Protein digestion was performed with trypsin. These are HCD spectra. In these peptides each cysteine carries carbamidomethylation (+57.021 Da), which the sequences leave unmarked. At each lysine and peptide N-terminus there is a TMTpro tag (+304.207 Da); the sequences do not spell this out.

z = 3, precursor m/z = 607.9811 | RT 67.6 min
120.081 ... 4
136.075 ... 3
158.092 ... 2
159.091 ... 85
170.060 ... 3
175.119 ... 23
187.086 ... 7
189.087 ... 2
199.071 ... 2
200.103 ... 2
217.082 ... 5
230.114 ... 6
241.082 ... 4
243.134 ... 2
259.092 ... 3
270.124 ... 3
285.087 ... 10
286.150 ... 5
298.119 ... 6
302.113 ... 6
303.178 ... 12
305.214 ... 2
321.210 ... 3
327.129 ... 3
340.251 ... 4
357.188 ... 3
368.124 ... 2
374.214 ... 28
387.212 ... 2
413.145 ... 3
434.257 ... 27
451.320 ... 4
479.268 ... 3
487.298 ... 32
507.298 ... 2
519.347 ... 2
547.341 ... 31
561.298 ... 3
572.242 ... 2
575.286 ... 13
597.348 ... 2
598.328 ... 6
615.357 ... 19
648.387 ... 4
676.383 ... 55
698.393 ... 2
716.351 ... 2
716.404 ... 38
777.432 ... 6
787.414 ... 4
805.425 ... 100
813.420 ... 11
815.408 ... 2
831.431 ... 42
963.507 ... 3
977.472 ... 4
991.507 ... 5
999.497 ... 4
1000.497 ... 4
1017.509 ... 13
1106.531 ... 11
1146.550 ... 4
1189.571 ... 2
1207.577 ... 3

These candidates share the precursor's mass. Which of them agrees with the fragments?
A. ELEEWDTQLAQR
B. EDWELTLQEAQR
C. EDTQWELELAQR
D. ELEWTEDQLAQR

ELEEWDTQLAQR, labeled A.

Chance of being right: 99%
Labelled peaks: 175.12 (y1) | 303.18 (y2) | 374.21 (y3) | 487.30 (y4) | 615.36 (y5) | 716.40 (y6) | 831.43 (y7) | 1017.51 (y8) | 1146.55 (y9) | 434.26 (b1) | 547.34 (b2) | 676.38 (b3) | 805.43 (b4) | 991.51 (b5) | 1106.53 (b6) | 1207.58 (b7) | 158.09 (y1-NH3) | 286.15 (y2-NH3) | 357.19 (y3-NH3) | 598.33 (y5-NH3) | 698.39 (y6-H2O) | 813.42 (y7-H2O) | 999.50 (y8-H2O) | 787.41 (b4-H2O) | 1189.57 (b7-H2O) | 519.35 (a2) | 648.39 (a3) | 777.43 (a4) | 963.51 (a5) | 189.09 (int(DT-CO)) | 199.07 (int(DT-H2O)) | 200.10 (int(AQ)) | 217.08 (int(DT)) | 230.11 (int(TQ)) | 241.08 (int(EE-H2O)) | 243.13 (int(LE)) | 259.09 (int(EE)) | 302.11 (int(WD)) | 159.09 (Imm-W) | 305.21 (tag ion) | 1000.50 (y8-H2O iso1)